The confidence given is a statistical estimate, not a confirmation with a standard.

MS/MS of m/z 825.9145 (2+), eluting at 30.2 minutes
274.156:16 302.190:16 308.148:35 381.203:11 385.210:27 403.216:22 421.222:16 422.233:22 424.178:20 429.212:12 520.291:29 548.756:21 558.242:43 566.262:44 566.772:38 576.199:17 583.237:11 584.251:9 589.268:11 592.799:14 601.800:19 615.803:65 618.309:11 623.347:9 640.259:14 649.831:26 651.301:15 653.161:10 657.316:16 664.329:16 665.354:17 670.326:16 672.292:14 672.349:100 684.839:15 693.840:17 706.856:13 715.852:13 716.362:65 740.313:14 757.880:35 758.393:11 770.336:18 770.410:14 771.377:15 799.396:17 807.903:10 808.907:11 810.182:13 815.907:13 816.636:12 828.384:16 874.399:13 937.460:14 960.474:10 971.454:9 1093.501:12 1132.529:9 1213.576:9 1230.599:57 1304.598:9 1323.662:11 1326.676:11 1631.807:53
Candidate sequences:
1) NTITKTDADGNVISTT, probability 0.70
Matched peaks:
* 308.148 = y3+
* 403.216 = y4-H2O+
* 421.222 = y4+
* 520.291 = y5+
* 566.262 = b11++
* 615.803 = b12++
* 672.349 = b13++
* 706.856 = b14-H2O++
* 715.852 = b14++
* 757.880 = b15-NH3++
* 960.474 = b9+
* 1093.501 = y11+
* 1213.576 = b12-NH3+
* 1230.599 = b12+
* 1326.676 = b13-NH3+

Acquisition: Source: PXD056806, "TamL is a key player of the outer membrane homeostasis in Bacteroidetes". The origin of the sample is Flavobacterium johnsoniae. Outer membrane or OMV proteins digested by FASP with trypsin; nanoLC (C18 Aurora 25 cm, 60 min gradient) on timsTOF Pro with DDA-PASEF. Sample conditions: medium: CYE medium. Peptides were produced with trypsin as the protease. Acquisition was done on timsTOF Pro.